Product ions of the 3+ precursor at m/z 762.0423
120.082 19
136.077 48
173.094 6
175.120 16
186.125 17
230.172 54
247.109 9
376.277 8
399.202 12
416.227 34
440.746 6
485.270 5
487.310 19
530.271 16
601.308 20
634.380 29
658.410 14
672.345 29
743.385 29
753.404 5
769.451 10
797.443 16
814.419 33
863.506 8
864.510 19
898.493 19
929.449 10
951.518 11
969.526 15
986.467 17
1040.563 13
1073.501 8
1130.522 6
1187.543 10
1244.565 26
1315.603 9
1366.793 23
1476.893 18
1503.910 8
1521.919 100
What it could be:
* K(+229.16)EFYTAAGGGSGDAAAANPSGR (fairly high)
* (+229.16)-KEFYTAAGGGSGDAAAANPSGR (very low)
Same sequence; the site is what is uncertain.
Mods: a TMT 6/10/11-plex tag on K1 | Calculated mass: 2283.1083 Da | Bond coverage: 18 of 21 | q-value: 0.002 | Source protein: Lipopolysaccharide export system protein LptA (lptA, Q0KEN2) | Location: 160-181 | Organism: Cupriavidus necator
Fragment matches (first sequence):
120.082 19 Imm-F
136.077 48 Imm-Y
173.094 6 int. TA
175.120 16 y1
186.125 17 ?
230.172 54 tag ion
247.109 9 ?
376.277 8 ?
399.202 12 y4-NH3
416.227 34 y4
440.746 6 b5-H2O 2+
485.270 5 b6 2+
487.310 19 b2
530.271 16 y5
601.308 20 y6
634.380 29 b3
658.410 14 ?
672.345 29 y7
743.385 29 y8
753.404 5 ?
769.451 10 a4
797.443 16 b4
814.419 33 y9
863.506 8 ?
864.510 19 ?
898.493 19 b5
929.449 10 y10
951.518 11 b6-H2O
969.526 15 b6
986.467 17 y11
1040.563 13 b7
1073.501 8 y12
1130.522 6 y13
1187.543 10 y14
1244.565 26 y15
1315.603 9 y16
1366.793 23 ?
1476.893 18 ?
1503.910 8 ?
1521.919 100 ?

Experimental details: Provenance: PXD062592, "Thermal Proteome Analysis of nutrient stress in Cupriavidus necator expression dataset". Organism: Cupriavidus necator H16. Sample conditions: strain: H16; material: cells. Proteolytic enzyme: trypsin. For these measurements the instrument was Q Exactive. Fragment m/z values are singly charged equivalents where a charge could be assigned, and as recorded otherwise.